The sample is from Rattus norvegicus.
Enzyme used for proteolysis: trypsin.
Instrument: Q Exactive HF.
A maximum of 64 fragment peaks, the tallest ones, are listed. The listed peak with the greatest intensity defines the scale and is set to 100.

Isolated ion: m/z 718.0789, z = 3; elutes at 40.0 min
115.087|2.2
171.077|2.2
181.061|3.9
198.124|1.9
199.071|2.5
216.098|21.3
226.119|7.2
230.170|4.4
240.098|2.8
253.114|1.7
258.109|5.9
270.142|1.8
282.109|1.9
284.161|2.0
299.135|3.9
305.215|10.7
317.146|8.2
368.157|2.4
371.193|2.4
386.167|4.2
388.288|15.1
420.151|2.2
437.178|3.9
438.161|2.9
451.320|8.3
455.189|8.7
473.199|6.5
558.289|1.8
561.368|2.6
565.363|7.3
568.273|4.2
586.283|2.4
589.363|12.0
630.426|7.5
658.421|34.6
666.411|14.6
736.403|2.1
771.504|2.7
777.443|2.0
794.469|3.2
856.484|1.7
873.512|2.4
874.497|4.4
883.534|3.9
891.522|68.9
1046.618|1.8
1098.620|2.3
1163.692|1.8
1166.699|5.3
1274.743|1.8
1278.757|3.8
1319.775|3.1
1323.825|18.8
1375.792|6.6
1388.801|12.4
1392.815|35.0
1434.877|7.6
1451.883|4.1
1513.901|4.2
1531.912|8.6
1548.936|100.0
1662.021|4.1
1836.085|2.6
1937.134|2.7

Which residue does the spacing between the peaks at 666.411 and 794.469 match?
The interval measures 128.058 and matches glutamine (Q), residue mass 128.059.

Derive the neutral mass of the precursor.
Subtract 1.00728 from the m/z and multiply the result by 3: 2151.215 Da.

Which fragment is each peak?
ion	m/z
int. PQ-CO	198.124
b2-NH3	199.071
b2	216.098
int. PQ	226.119
b3-H2O	299.135
tag ion	305.215
b3	317.146
b4-H2O	386.167
y1	451.320
b5-H2O	473.199
int. QK[TMTpro]	561.368
y2	565.363
b6-H2O	586.283
int. PQK[TMTpro]	658.421
y3	666.411
int. IPQK[TMTpro]	771.504
y4-NH3	777.443
y4	794.469
y5-H2O	873.512
y5-NH3	874.497
int. PQK[TMTpro]PQ	883.534
y5	891.522
y6	1323.825
y7	1451.883
y8-NH3	1531.912
y8	1548.936
y9	1662.021
y11	1836.085
y12	1937.134

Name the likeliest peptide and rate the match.
SQTSSIPQK[TMTpro]PQTNK[TMTpro] (99%)